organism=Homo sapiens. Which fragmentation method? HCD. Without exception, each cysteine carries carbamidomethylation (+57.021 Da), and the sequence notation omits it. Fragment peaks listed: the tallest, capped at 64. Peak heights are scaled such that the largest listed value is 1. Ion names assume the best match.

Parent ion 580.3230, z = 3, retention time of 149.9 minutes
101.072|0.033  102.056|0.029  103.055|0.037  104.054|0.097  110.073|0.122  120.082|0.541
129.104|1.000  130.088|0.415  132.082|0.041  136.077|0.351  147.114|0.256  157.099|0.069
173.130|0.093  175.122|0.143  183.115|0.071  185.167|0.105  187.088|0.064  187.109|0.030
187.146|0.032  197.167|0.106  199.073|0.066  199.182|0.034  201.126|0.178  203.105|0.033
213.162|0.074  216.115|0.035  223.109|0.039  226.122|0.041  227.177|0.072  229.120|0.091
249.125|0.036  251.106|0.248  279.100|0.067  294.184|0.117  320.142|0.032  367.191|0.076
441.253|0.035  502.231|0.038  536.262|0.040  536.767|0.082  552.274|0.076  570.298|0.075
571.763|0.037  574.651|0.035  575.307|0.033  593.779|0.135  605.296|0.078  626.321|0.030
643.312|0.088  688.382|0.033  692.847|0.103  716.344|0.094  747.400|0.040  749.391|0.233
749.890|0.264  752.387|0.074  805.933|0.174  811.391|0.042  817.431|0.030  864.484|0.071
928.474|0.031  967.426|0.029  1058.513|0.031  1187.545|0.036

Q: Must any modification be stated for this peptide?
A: No, there is none to report.

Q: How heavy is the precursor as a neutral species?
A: Neutral mass = 3 × (m/z − 1.00728) = 1737.947 Da.

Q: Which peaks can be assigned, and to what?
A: 129.104 y1-18, 120.082 imm. F, 130.088 y1-17, 749.890 y12^2+ isotope, 147.114 y1, 749.391 y12^2+, 805.933 y13^2+, 593.779 y9^2+, 294.184 y2, 692.847 y11^2+, 643.312 y10^2+, 570.298 y4, 536.262 y8^2+, 502.231 internal DRET, 574.651 parent-17^3+, 441.253 y3, 102.056 imm. E

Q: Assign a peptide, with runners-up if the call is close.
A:
* KLLVVDRETDEFFK	near certain

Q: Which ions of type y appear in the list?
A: y1, y2, y3, y4, y8, y9, y10, y11, y12 and y13.

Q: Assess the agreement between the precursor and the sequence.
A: The mass error is +9.8 ppm, as the calculated m/z is 580.3173.

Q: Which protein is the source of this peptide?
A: Na(+)/H(+) exchange regulatory cofactor NHE-RF1 (NHERF1, O14745), residues 227 to 240.

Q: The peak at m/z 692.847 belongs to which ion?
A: That's y11^2+ at m/z 692.847, in other words the last 11 residues (VVDRETDEFFK), charge 2+.